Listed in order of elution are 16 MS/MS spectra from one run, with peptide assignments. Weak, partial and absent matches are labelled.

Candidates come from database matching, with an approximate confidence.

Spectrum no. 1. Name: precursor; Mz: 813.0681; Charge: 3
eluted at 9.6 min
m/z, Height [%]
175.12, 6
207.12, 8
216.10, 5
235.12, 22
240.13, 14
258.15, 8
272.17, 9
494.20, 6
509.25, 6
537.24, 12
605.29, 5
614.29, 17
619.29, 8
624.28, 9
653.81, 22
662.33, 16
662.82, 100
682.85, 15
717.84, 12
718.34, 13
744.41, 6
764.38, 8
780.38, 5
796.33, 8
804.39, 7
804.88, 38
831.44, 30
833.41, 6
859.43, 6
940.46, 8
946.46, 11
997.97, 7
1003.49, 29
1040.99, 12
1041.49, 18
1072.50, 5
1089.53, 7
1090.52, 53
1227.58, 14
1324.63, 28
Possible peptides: no confident match

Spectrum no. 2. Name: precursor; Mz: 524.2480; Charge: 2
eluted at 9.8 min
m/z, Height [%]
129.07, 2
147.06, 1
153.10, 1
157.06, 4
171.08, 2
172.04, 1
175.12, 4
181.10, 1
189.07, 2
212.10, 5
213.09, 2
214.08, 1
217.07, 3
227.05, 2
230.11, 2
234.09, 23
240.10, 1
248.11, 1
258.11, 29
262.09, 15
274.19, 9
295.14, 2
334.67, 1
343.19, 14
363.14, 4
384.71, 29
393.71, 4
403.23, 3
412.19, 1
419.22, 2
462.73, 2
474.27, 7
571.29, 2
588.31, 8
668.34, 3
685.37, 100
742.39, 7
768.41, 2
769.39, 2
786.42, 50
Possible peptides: {"SC(pam)TPNAEVR": 0.75}
Matched peaks: 175.12 y1; 274.19 y2; 403.23 y3; 474.27 y4; 588.31 y5; 685.37 y6; 343.19 y6 2+; 786.42 y7; 393.71 y7 2+; 262.09 b2; 363.14 b3; 571.29 y5-NH3; 668.34 y6-NH3; 334.67 y6-NH3 2+; 768.41 y7-H2O; 769.39 y7-NH3; 384.71 y7-H2O 2+; 234.09 a2; 212.10 internal PN; 412.19 internal PNAE

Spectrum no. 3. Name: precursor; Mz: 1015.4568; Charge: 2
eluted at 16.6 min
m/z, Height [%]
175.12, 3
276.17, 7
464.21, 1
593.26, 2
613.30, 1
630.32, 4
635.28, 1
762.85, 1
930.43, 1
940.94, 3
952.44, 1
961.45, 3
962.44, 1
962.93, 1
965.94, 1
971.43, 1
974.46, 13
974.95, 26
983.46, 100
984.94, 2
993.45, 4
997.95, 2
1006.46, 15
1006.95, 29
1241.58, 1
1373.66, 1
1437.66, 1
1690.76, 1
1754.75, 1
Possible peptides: {"QALEEGM(ox)TQTSSVPQETR + a sodium ion in place of a proton (+21.982 Da) (site open)": 0.40}
Matched peaks: 175.12 y1; 276.17 y2; 630.32 y5; 1437.66 y13; 464.21 b4; 593.26 b5; 1754.75 b16; 613.30 y5-NH3; 1373.66 y13-CH4SO; 1690.76 b16-CH4SO; 983.46 precursor-CH4SO 2+; 1006.46 precursor-H2O 2+; 1006.95 precursor-NH3 2+

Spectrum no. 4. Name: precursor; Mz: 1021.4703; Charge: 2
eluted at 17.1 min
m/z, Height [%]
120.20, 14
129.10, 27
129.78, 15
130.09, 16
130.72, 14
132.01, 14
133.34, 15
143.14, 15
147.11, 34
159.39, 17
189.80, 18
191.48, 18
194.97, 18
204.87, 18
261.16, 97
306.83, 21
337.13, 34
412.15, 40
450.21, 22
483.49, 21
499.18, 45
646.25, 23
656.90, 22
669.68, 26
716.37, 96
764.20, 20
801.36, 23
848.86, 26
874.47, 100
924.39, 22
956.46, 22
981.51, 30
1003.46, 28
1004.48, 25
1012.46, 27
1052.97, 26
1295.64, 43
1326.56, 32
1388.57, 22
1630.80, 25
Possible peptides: {"LSTSGNRPPANAETFSC(triox)NK": 0.40}
Matched peaks: 147.11 y1; 261.16 y2; 412.15 y3; 499.18 y4; 646.25 y5; 1326.56 y12; 716.37 b7; 981.51 b10; 1295.64 b13; 1630.80 b16; 129.10 y1-H2O; 130.09 y1-NH3; 1012.46 precursor-H2O 2+

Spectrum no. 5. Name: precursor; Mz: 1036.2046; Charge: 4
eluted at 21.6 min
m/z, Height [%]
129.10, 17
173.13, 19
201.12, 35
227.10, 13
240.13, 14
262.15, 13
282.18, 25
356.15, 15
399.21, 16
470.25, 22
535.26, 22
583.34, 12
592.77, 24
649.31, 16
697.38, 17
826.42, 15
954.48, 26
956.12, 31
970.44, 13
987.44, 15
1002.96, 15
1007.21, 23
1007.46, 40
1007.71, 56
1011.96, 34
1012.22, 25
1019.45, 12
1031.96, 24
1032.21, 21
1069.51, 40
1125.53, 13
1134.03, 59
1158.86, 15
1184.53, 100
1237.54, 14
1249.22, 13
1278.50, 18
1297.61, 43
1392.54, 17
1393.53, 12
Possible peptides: {"VTVSS(ph)DHEEVDNPEEKPEEEKEEVIDDQENLAHSR": 0.45, "VTVS(ph)SDHEEVDNPEEKPEEEKEEVIDDQENLAHSR": 0.35}
Matched peaks, taking the likeliest candidate: 262.15 y2; 399.21 y3; 470.25 y4; 583.34 y5; 697.38 y6; 826.42 y7; 954.48 y8; 1069.51 y9; 535.26 y9 2+; 1184.53 y10; 592.77 y10 2+; 1297.61 y11; 649.31 y11 2+; 1134.03 y19 2+; 201.12 b2; 1278.50 b11; 1392.54 b12; 1125.53 y19-NH3 2+; 282.18 b3-H2O; 173.13 a2; 1031.96 precursor-NH3 4+; 227.10 internal PE; 356.15 internal PEE; 1032.21 precursor-NH3 4+ isotope

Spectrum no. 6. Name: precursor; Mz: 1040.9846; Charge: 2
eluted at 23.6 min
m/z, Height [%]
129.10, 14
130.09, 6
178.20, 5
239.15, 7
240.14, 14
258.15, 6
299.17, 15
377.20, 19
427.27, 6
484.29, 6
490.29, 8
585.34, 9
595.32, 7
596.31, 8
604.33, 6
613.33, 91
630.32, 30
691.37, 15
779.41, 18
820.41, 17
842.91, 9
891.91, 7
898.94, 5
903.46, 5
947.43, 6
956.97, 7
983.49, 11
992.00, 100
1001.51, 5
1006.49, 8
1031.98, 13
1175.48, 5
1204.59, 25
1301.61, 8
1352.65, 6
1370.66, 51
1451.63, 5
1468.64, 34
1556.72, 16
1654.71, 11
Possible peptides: {"VAQKGEPS(ph)PTWESNITEK": 0.99}
Explained intensity: 83%; Protein: Histone-lysine N-methyltransferase SETD5 (SETD5, Q9C0A6)
Matched peaks: 377.20 y3; 490.29 y4; 604.33 y5; 691.37 y6; 820.41 y7; 1006.49 y8; 1204.59 y10; 1468.64 y12; 1654.71 y14; 891.91 y15 2+; 299.17 b3; 427.27 b4; 484.29 b5; 613.33 b6; 129.10 y1-H2O; 130.09 y1-NH3; 258.15 y2-H2O; 1370.66 y12-H3PO4; 1451.63 y12-NH3; 1556.72 y14-H3PO4; 842.91 y15-H3PO4 2+; 947.43 y16-NH3 2+; 595.32 b6-H2O; 596.31 b6-NH3; 779.41 b8-H3PO4; 585.34 a6; 992.00 precursor-H3PO4 2+; 1031.98 precursor-H2O 2+

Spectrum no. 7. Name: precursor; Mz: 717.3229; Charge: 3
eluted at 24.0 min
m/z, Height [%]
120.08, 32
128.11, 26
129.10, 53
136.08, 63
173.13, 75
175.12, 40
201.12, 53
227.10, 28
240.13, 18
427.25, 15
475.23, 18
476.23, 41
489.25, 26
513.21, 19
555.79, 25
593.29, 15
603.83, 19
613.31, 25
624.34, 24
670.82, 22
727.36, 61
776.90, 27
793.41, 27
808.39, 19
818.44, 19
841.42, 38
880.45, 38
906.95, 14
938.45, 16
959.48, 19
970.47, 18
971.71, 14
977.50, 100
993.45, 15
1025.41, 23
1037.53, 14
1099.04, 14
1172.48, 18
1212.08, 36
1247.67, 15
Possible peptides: {"YGDQREM(ox)EFPSSLTSTER via the M+1 peak": 0.90}
Explained intensity: 37%; Protein: 3'-5' RNA helicase YTHDC2 (YTHDC2, Q9H6S0)
Matched peaks: 175.12 y1; 593.29 y5; 793.41 y7; 880.45 y8; 977.50 y9; 489.25 y9 2+; 993.45 y17 2+; 1025.41 b8; 513.21 b8 2+; 1172.48 b9; 959.48 y9-H2O; 120.08 immonium F; 136.08 immonium Y

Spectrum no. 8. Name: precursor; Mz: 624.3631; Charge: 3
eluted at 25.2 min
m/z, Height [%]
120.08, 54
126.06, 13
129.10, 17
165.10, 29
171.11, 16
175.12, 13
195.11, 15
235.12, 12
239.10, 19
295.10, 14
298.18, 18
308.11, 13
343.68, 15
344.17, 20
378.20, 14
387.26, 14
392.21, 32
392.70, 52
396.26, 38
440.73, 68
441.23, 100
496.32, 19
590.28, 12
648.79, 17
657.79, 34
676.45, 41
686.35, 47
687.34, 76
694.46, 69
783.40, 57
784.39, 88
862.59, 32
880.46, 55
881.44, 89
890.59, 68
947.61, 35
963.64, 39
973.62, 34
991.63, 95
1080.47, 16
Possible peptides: {"LLR(me)PLSPVTPPPPNSGSK": 0.35}
Matched peaks: 378.20 y4; 686.35 y7; 343.68 y7 2+; 783.40 y8; 392.21 y8 2+; 880.46 y9; 440.73 y9 2+; 694.46 b6; 396.26 b7 2+; 890.59 b8; 991.63 b9; 496.32 b9 2+; 129.10 y1-H2O; 676.45 b6-H2O; 387.26 b7-H2O 2+; 973.62 b9-H2O; 862.59 a8; 963.64 a9; 195.11 internal PP; 298.18 internal PLS

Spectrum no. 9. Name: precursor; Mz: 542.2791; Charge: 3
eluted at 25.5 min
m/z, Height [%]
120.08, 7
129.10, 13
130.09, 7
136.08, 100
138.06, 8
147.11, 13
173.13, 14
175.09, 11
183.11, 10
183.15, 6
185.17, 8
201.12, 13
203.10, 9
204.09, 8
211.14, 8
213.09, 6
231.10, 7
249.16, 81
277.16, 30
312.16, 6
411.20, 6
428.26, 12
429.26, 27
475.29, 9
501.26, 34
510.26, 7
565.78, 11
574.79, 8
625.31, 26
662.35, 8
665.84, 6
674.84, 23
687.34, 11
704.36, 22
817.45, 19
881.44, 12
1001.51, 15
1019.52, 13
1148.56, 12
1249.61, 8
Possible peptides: {"YLVTEW(ox)LNDKAEK": 0.90}
Explained intensity: 81%; Protein: Histone-lysine N-methyltransferase SETD5 (SETD5, Q9C0A6)
Matched peaks: 147.11 y1; 475.29 y4; 704.36 y6; 817.45 y7; 1019.52 y8; 510.26 y8 2+; 1148.56 y9; 574.79 y9 2+; 1249.61 y10; 625.31 y10 2+; 674.84 y11 2+; 277.16 b2; 129.10 y1-H2O; 130.09 y1-NH3; 687.34 y6-NH3; 1001.51 y8-H2O; 501.26 y8-H2O 2+; 565.78 y9-H2O 2+; 665.84 y11-H2O 2+; 249.16 a2; 173.13 internal VT-CO; 183.11 internal VT-H2O; 201.12 internal VT; 203.10 internal TE-CO; 213.09 internal TE-H2O; 231.10 internal TE; 136.08 immonium Y

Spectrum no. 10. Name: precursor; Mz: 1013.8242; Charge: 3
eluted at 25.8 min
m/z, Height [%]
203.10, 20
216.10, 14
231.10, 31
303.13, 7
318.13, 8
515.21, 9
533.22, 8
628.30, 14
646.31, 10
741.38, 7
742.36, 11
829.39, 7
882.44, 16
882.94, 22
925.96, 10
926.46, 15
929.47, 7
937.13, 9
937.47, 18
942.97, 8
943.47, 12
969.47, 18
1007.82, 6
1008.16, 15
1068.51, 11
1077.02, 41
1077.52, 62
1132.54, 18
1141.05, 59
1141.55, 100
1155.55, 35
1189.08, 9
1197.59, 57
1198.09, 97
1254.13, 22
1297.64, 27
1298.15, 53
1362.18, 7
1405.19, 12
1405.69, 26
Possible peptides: {"TESQSLLQQSSSPFR(me)GHPTQSPGYSYR": 0.85}
Explained intensity: 99%; Protein: Histone-lysine N-methyltransferase SETD5 (SETD5, Q9C0A6)
Matched peaks: 742.36 y6; 829.39 y7; 1155.55 y10; 882.44 y15 2+; 925.96 y16 2+; 969.47 y17 2+; 1077.02 y19 2+; 1141.05 y20 2+; 1197.59 y21 2+; 1254.13 y22 2+; 1297.64 y23 2+; 1405.19 y25 2+; 937.13 y25 3+; 231.10 b2; 318.13 b3; 533.22 b5; 646.31 b6; 942.97 b17 2+; 1198.09 b22 2+; 1068.51 y19-NH3 2+; 1132.54 y20-NH3 2+; 515.21 b5-H2O; 628.30 b6-H2O; 741.38 b7-H2O; 1189.08 b22-H2O 2+; 203.10 a2; 1007.82 precursor-H2O 3+; 1008.16 precursor-NH3 3+; 216.10 internal SQ; 303.13 internal SQS; 882.94 y15 2+ isotope; 926.46 y16 2+ isotope; 937.47 y25 3+ isotope; 943.47 b17 2+ isotope; 1077.52 y19 2+ isotope; 1141.55 y20 2+ isotope; 1298.15 y23 2+ isotope; 1405.69 y25 2+ isotope

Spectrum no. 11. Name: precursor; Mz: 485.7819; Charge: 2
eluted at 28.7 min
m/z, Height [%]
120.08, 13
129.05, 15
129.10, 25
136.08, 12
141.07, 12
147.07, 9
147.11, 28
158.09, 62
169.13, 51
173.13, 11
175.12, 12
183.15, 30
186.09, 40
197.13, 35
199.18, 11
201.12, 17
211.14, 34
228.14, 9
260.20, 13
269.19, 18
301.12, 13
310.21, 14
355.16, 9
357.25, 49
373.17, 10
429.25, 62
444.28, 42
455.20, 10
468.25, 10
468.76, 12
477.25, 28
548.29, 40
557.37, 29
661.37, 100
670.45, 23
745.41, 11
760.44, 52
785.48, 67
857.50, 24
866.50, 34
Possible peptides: {"NADLLSPLK": 0.99}
Explained intensity: 36%; Protein: Histone-lysine N-methyltransferase SETD5 (SETD5, Q9C0A6)
Matched peaks: 147.11 y1; 260.20 y2; 357.25 y3; 444.28 y4; 557.37 y5; 670.45 y6; 785.48 y7; 186.09 b2; 301.12 b3; 129.10 y1-H2O; 158.09 a2

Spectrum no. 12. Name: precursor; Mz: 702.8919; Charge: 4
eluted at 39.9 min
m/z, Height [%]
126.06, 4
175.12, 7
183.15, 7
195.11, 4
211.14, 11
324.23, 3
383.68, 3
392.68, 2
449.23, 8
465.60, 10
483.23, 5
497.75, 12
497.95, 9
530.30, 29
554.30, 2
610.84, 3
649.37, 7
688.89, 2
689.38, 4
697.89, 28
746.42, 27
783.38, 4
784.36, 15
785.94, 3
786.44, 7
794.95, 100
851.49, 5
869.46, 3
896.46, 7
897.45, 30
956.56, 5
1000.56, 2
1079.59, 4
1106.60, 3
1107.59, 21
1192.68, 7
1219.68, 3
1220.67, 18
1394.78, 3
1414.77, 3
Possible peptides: {"RNPN(deam)ATELPLLPPPPSLPTIGAETRR": 0.55, "RN(deam)PNATELPLLPPPPSLPTIGAETRR": 0.30}
Protein: Histone-lysine N-methyltransferase SETD5 (SETD5, Q9C0A6)
Matched peaks, taking the likeliest candidate: 175.12 y1; 1000.56 y9; 649.37 y12 2+; 1394.78 y13; 697.89 y13 2+; 465.60 y13 3+; 746.42 y14 2+; 497.95 y14 3+; 794.95 y15 2+; 530.30 y15 3+; 851.49 y16 2+; 956.56 y18 2+; 483.23 b4; 784.36 b7; 392.68 b7 2+; 897.45 b8; 449.23 b8 2+; 497.75 b9 2+; 1107.59 b10; 554.30 b10 2+; 1220.67 b11; 610.84 b11 2+; 1414.77 b13; 688.89 y13-H2O 2+; 689.38 y13-NH3 2+; 785.94 y15-H2O 2+; 786.44 y15-NH3 2+; 383.68 b7-H2O 2+; 869.46 a8; 1079.59 a10; 1192.68 a11; 183.15 internal LP-CO; 195.11 internal PP; 211.14 internal LP; 324.23 internal LPL

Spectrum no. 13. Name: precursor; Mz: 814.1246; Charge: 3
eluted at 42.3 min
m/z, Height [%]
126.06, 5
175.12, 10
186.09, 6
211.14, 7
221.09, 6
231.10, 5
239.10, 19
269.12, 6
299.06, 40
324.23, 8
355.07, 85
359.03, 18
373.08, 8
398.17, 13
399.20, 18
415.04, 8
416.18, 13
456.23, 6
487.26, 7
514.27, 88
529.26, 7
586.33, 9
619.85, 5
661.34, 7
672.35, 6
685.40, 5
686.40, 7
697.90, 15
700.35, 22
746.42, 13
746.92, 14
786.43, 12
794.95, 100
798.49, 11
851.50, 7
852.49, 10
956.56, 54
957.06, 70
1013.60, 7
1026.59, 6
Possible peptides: {"NATELPLLPPPPSLPTIGAETRR": 0.90}
Explained intensity: 48%; Protein: Histone-lysine N-methyltransferase SETD5 (SETD5, Q9C0A6)
Matched peaks: 175.12 y1; 697.90 y13 2+; 746.42 y14 2+; 794.95 y15 2+; 851.50 y16 2+; 956.56 y18 2+; 186.09 b2; 416.18 b4; 529.26 b5; 852.49 b8; 672.35 y6-NH3; 786.43 y15-NH3 2+; 269.12 b3-H2O; 398.17 b4-H2O; 324.23 internal LPL; 746.92 y14 2+ isotope; 957.06 y18 2+ isotope

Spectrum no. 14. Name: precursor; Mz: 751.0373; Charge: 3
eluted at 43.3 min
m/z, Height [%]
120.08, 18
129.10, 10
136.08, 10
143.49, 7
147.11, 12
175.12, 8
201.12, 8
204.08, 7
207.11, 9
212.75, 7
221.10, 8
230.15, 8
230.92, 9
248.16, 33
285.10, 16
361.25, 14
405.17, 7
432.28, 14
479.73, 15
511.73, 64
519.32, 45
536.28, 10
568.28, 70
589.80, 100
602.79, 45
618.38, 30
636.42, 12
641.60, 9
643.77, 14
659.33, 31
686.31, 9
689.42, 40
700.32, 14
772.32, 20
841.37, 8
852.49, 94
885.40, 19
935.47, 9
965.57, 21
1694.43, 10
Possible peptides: {"HM(ox)IADGMIHLC(triox)IYAVSAITK": 0.80, "H(ox)MIADGMIHLC(triox)IYAVSAITK": 0.05}
Protein: Histone-lysine N-methyltransferase SETD5 (SETD5, Q9C0A6)
Matched peaks, taking the likeliest candidate: 147.11 y1; 248.16 y2; 361.25 y3; 432.28 y4; 519.32 y5; 618.38 y6; 689.42 y7; 852.49 y8; 965.57 y9; 285.10 b2; 772.32 b7; 885.40 b8; 511.73 b9 2+; 568.28 b10 2+; 643.77 b11 2+; 700.32 b12 2+; 129.10 y1-H2O; 230.15 y2-H2O; 221.10 b2-CH4SO; 136.08 immonium Y

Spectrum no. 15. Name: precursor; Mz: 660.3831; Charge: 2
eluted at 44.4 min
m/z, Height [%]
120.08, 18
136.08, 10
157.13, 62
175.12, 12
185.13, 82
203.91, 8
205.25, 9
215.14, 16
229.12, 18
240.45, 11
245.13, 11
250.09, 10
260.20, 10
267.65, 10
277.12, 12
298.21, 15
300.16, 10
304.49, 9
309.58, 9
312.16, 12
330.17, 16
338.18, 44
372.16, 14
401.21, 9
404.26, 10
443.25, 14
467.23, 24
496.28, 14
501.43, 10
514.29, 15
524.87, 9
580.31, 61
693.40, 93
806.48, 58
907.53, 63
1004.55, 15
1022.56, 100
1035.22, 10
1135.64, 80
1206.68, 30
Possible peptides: {"LALDTLIIEYR": 0.99}
Explained intensity: 83%; Protein: Histone-lysine N-methyltransferase SETD5 (SETD5, Q9C0A6)
Matched peaks: 175.12 y1; 338.18 y2; 467.23 y3; 580.31 y4; 693.40 y5; 806.48 y6; 907.53 y7; 1022.56 y8; 1135.64 y9; 1206.68 y10; 185.13 b2; 298.21 b3; 514.29 b5; 1004.55 y8-H2O; 496.28 b5-H2O; 157.13 a2; 215.14 internal TL; 229.12 internal LD; 300.16 internal ALD; 312.16 internal LDT-H2O; 330.17 internal LDT; 401.21 internal ALDT; 443.25 internal LDTL; 136.08 immonium Y

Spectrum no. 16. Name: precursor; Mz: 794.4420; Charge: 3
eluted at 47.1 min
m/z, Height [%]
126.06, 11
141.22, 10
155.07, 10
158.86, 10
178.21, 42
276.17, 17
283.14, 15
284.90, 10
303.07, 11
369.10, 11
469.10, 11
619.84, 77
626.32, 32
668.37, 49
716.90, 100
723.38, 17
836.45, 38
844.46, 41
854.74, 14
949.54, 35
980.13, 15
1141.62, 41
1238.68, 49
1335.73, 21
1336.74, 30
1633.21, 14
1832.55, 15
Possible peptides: {"PNATELPLLPPPPSLPTIGAETR": 0.90}
Explained intensity: 75%; Protein: Histone-lysine N-methyltransferase SETD5 (SETD5, Q9C0A6)
Matched peaks: 276.17 y2; 844.46 y8; 1141.62 y11; 1238.68 y12; 619.84 y12 2+; 1335.73 y13; 668.37 y13 2+; 716.90 y14 2+; 283.14 b3; 626.32 b6; 723.38 b7; 836.45 b8; 949.54 b9; 1336.74 y13 isotope

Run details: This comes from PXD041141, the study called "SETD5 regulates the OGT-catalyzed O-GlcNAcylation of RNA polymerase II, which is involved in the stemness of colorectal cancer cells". Species sampled: Homo sapiens. The study asks how SETD5 drives stemness of colorectal cancer cells and whether it mediates OGT-catalyzed O-GlcNAcylation of RNA polymerase II. For mass spectrometry, Flag-tagged SETD5 was expressed in HEK293T cells together with OGT under OGA inhibitor (Thiamet-G) treatment, immunoprecipitated, and gel-digested to map its O-GlcNAcylation sites. The sample: strain: HEK293T; material: cells, anti-FLAG immunoprecipitate (SETD5 gel band); genotype: Flag-SETD5 and OGT overexpression; treatment: Thiamet-G (OGA inhibitor); extract: anti-FLAG immunoprecipitation, in-gel tryptic digest. Digestion of the proteins employed trypsin. Mass spectrometer Orbitrap Fusion Lumos, fragmentation HCD.